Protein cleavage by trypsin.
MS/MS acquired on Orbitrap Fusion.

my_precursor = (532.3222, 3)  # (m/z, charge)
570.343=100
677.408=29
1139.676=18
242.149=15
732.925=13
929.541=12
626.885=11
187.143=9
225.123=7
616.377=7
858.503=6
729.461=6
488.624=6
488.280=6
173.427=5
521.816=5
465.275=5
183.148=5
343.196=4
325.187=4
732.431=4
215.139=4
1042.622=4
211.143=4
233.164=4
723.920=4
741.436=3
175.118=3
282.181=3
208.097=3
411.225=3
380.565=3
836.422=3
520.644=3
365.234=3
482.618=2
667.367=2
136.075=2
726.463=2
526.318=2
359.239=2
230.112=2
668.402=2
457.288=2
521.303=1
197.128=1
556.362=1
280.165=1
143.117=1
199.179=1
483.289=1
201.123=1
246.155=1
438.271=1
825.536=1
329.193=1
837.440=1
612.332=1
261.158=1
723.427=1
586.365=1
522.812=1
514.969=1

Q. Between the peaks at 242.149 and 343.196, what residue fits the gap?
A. The residue matching the gap of 101.047 is threonine (T), residue mass 101.048.

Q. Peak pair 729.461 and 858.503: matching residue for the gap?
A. Peak-to-peak difference 129.042; matches glutamate (E), residue mass 129.043.

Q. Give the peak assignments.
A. 570.343 [y10^2] | 677.408 [y12^2] | 1139.676 [y10] | 242.149 [b2] | 732.925 [y13-17^2] | 929.541 [y8] | 626.885 [y11^2] | 187.143 [internal TL-28] | 225.123 [b2-17] | 616.377 [y5] | 858.503 [y7] | 729.461 [y6] | 488.280 [y4] | 521.816 [y9^2] | 465.275 [y8^2] | 183.148 [internal LP-28] | 343.196 [b3] | 325.187 [b3-18] | 732.431 [y13-18^2] | 215.139 [internal TL] | 1042.622 [y9] | 211.143 [internal LP] | 741.436 [y13^2] | 175.118 [y1] | 282.181 [internal PLA] | 411.225 [internal PLAE] | 365.234 [y6^2] | 526.318 [precursor-18^3] | 359.239 [y3] | 230.112 [internal QT] | 668.402 [y12-18^2] | 197.128 [internal TL-18] | 246.155 [y2] | 438.271 [b4-18]

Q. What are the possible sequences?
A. LQTLPLAELKELAR
ID confidence: confident
Close rivals: nothing close

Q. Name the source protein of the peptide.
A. Transcription termination factor Rho (rho, A0A3E2VT66, Enterocloster citroniae), residues 5 to 18.

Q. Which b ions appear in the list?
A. b2 and b3.

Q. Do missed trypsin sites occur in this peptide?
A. 1, after K10.